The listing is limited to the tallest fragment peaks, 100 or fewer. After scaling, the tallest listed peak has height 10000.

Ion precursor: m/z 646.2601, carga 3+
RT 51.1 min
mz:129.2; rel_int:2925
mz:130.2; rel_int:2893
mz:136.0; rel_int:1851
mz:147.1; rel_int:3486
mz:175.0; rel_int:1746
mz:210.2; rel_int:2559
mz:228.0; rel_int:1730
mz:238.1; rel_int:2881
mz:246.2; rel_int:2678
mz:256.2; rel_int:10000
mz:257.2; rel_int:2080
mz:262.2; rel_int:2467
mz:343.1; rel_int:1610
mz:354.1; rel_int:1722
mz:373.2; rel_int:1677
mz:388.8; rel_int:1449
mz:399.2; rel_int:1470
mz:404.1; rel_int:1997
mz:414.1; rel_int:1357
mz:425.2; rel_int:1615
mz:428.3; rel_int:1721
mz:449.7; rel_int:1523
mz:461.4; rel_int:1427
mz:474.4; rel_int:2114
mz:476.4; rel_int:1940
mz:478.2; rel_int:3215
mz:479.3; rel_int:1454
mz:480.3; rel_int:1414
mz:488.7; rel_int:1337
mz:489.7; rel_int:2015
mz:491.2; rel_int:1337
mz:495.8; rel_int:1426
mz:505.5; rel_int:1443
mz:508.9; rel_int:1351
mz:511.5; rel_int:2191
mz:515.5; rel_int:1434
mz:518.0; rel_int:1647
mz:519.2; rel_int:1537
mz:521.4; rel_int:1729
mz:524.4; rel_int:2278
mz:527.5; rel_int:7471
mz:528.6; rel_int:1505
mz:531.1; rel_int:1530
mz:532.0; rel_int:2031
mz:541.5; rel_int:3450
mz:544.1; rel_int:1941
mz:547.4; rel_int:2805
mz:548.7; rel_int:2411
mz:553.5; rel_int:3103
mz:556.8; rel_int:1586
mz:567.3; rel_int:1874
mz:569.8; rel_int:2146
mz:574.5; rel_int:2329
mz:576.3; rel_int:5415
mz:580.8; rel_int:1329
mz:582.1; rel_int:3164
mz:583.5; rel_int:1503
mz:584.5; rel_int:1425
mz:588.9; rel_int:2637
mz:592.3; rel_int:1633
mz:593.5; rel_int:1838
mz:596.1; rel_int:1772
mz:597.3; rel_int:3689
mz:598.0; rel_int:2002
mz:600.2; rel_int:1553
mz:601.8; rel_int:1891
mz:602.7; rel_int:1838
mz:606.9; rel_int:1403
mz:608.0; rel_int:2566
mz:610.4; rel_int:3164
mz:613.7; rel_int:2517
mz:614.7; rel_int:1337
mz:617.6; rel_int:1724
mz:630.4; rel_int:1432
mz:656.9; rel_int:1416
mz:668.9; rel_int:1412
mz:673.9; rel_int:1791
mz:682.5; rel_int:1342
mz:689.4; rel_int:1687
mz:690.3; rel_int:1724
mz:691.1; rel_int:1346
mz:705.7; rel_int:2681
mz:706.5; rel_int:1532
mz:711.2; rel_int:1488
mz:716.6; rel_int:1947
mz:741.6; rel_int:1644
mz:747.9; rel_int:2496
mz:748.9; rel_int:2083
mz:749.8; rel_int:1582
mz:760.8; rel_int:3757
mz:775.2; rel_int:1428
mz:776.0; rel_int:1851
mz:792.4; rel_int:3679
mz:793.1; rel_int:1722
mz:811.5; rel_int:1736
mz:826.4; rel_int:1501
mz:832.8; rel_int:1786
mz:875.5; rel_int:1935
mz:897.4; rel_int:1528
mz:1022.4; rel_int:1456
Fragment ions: 147.1 -> y1, 246.2 -> y2, 690.3 -> y6, 875.5 -> y8, 1022.4 -> y9, 547.4 -> y10++, 792.4 -> y15++, 354.1 -> b3, 256.2 -> b3-H3PO4, 343.1 -> b4-H3PO4, 544.1 -> b6-H3PO4, 711.2 -> b7-H2O, 747.9 -> b15-H3PO4++
Suggested sequence: S[+79.9663]GESSNSDAM[+15.9949]GKDDDVVK
Probability: 0.85
Other possibilities: SGES[+79.9663]SNSDAM[+15.9949]GKDDDVVK 0.10
Same sequence; the site is what is uncertain.
Mods: phosphorylation on S1 and oxidation on M10
Formula: C71H118N21O38PS
Precursor mass error: +9.3 ppm
Share of listed intensity explained: 17%
Precursor neutral mass: 1935.758 Da
Order not fixed by the main ion series: S1-E3, S4-D8, G11-K12, D13-V16

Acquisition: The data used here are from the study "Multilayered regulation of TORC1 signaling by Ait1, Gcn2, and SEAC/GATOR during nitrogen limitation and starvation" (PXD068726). The analysed material came from Saccharomyces cerevisiae. The enzyme used for digestion was trypsin. Run on Orbitrap Fusion Lumos. Fragment m/z values are accurate only to about 0.5.